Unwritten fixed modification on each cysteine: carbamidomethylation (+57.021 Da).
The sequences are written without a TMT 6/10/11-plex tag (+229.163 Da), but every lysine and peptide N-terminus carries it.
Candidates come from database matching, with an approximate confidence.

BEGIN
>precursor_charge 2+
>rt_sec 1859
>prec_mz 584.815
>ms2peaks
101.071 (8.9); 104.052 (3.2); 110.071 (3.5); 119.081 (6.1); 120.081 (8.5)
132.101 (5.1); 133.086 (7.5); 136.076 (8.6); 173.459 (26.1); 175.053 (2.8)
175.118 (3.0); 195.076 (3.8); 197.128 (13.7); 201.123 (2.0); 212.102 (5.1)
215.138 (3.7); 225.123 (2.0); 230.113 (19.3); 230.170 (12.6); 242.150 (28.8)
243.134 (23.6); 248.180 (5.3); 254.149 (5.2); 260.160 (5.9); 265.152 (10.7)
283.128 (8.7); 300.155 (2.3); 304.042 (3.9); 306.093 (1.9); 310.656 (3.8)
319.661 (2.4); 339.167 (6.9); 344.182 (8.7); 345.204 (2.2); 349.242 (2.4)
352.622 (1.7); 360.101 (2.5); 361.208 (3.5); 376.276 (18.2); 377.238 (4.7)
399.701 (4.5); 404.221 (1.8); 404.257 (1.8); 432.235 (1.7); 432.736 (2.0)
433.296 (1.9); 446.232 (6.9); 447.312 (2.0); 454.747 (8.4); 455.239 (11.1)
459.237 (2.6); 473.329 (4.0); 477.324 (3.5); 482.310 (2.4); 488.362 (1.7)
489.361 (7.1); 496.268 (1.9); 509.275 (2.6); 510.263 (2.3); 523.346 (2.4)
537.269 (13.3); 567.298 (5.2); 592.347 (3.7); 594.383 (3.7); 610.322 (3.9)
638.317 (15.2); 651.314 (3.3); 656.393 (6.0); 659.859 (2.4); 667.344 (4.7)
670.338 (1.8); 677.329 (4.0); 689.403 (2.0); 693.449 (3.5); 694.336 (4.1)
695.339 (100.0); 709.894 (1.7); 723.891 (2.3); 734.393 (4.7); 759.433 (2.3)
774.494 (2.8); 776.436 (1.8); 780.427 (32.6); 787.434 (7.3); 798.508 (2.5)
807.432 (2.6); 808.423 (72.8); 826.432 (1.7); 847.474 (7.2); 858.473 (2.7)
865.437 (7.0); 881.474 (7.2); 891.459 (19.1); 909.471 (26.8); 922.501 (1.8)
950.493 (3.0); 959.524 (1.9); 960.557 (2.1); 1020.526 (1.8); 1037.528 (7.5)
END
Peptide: FCTGLTQI
Match confidence: 99%
Mods: only the fixed ones
Elemental formula: C49[13C]4H86N11[15N]O15S
Monoisotopic mass: 1167.6161 Da
From protein: Creatine kinase B-type (CKB, P12277)
Location: 253-260
Protein's organism: Homo sapiens
Fragment annotation:
y1 +I	132.101
y2 +Q	260.160
y3 +T	361.208
b1 +F	377.238
b2 +C	537.269
b3 +T	638.317
b4 +G	695.339
b5 +L	808.423
b6 +T	909.471
b7 +Q	1037.528
y2-H2O	242.150
y2-NH3	243.134
y3-NH3	344.182
b4-H2O	677.329
b6-H2O	891.459
a1	349.242
a2	509.275
a3	610.322
a4	667.344
a5	780.427
a6	881.474
int. LT-H2O	197.128
int. TQ-H2O	212.102
int. LT	215.138
int. TQ	230.113
Q immonium	101.071
F immonium	120.081
cleaved tag	230.170

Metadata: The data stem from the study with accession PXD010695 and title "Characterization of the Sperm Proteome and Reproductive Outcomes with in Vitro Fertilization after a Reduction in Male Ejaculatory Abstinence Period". The sample originates from Homo sapiens. Conditions of this sample: material: sperm from semen; clinical group: normal. The digestion used trypsin. Instrument: Orbitrap Fusion, HCD.